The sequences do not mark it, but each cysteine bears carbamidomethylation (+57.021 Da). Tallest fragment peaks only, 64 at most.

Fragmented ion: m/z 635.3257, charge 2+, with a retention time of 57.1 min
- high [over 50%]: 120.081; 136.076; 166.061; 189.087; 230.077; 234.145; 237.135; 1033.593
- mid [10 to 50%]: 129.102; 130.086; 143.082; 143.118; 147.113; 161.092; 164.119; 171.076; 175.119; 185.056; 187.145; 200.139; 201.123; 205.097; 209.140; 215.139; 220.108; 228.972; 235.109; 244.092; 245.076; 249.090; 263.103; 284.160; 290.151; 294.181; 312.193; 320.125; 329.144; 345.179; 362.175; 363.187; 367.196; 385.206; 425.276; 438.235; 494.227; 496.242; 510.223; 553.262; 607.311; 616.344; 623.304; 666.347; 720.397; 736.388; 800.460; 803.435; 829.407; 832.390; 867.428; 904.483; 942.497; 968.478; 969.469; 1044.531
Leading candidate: STLTM(ox)IIMESK [0.70]; else STLTMIIM(ox)ESK [0.30]
Precursor neutral mass: 1268.637 Da
Annotation for the leading candidate:
- 129.102: y1-H2O
- 130.086: y1-NH3
- 147.113: y1
- 161.092: a2
- 171.076: b2-H2O
- 189.087: b2
- 234.145: y2
- 284.160: b3-H2O
- 345.179: y3-H2O
- 362.175: internal LTM(ox)
- 363.187: y3
- 385.206: b4-H2O
- 494.227: y4
- 607.311: y5
- 720.397: y6
- 803.435: y7-CH4SO
- 867.428: y7
- 904.483: y8-CH4SO
- 968.478: y8

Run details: Recorded for this sample: organism: Metallosphaera javensis; material: whole cells; treatment: none (host monoculture). Peptides were produced with trypsin as the protease. The measurements used Orbitrap Exploris 480 as the mass spectrometer and HCD for fragmentation.